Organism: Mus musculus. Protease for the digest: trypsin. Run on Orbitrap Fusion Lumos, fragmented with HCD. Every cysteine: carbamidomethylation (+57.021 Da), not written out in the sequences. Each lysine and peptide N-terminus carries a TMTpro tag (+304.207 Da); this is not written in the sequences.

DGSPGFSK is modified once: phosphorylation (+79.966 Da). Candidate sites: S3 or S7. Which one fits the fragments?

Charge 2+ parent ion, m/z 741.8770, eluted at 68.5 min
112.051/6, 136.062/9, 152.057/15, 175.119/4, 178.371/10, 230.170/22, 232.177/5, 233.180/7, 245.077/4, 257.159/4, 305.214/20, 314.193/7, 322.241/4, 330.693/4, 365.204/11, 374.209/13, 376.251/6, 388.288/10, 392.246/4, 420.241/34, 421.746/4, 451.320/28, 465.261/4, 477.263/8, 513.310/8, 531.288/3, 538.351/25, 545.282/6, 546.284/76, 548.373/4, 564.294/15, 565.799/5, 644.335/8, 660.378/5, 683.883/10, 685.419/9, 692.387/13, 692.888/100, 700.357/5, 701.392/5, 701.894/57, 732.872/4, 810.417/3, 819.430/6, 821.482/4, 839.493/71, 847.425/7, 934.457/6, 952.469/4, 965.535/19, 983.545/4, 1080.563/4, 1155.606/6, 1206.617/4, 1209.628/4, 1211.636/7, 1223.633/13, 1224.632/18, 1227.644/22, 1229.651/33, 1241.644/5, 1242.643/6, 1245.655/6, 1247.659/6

Assigned site S3: DGS(ph)PGFSK. S3, not S7, is consistent with y2 at 538.351, y3 at 685.419 and y5 at 839.493.

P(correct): 99%
Ions assigned: cleaved tag at 305.214 | a1 at 392.246 | b1 at 420.241 | y1 at 451.320 | b2 at 477.263 | y2 at 538.351 | b3-H3PO4 at 546.284 | y3 at 685.419 | prec-H3PO4^2 at 692.888 | b5-H3PO4 at 700.357 | prec-H2O^2 at 732.872 | y5-H2O at 821.482 | y5 at 839.493 | b6-H3PO4 at 847.425 | b7-H3PO4 at 934.457 | y7-H3PO4 at 965.535